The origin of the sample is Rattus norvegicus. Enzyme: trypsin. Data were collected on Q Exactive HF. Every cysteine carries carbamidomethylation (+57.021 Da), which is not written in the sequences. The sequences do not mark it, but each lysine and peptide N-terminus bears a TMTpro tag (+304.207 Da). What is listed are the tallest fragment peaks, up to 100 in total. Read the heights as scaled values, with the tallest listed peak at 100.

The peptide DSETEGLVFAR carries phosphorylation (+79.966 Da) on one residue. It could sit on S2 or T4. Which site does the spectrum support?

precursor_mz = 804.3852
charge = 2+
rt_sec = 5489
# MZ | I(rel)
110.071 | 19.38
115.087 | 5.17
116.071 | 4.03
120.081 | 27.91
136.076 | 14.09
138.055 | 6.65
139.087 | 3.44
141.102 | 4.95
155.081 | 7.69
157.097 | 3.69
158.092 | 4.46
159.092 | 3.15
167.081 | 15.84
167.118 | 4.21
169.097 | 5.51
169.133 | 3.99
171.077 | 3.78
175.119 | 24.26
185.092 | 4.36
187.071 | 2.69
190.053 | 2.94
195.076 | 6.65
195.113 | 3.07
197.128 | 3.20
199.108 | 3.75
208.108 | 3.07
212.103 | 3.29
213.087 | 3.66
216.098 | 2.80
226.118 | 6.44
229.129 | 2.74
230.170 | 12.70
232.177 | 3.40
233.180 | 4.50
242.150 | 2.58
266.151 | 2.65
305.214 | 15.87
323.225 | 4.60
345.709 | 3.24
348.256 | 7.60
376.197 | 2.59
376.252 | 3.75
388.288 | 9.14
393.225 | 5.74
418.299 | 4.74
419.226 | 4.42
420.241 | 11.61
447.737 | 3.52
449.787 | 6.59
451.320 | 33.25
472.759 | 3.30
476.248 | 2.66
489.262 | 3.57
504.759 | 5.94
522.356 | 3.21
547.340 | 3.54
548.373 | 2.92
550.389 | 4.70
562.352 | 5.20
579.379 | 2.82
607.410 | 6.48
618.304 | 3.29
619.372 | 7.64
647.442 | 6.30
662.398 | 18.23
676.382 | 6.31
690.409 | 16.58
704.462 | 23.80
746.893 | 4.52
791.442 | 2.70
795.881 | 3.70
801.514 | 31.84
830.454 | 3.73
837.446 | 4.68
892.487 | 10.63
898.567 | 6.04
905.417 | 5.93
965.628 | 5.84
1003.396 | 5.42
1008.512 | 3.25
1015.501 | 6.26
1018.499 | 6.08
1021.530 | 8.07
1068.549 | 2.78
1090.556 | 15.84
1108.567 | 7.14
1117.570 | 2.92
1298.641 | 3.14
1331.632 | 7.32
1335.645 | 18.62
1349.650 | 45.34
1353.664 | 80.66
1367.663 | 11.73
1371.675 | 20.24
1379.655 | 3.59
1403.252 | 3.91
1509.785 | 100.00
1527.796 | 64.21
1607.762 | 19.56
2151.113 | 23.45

The residue carrying it is S2: DS(ph)ETEGLVFAR. Ion evidence (y8 at 892.487 and y9 at 1021.530) fits S2, not T4.

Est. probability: 99%
Peak labels: 120.081 -> immonium F | 158.092 -> y1-NH3 | 175.119 -> y1 | 229.129 -> y2-NH3 | 305.214 -> whole tag | 376.197 -> y3-NH3 | 393.225 -> y3 | 420.241 -> b1 | 489.262 -> b2-H3PO4 | 618.304 -> b3-H3PO4 | 662.398 -> y6 | 791.442 -> y7 | 892.487 -> y8 | 905.417 -> b6-H3PO4 | 1003.396 -> b6 | 1018.499 -> b7-H3PO4 | 1021.530 -> y9 | 1090.556 -> y10-H3PO4 | 1117.570 -> b8-H3PO4 | 1607.762 -> prec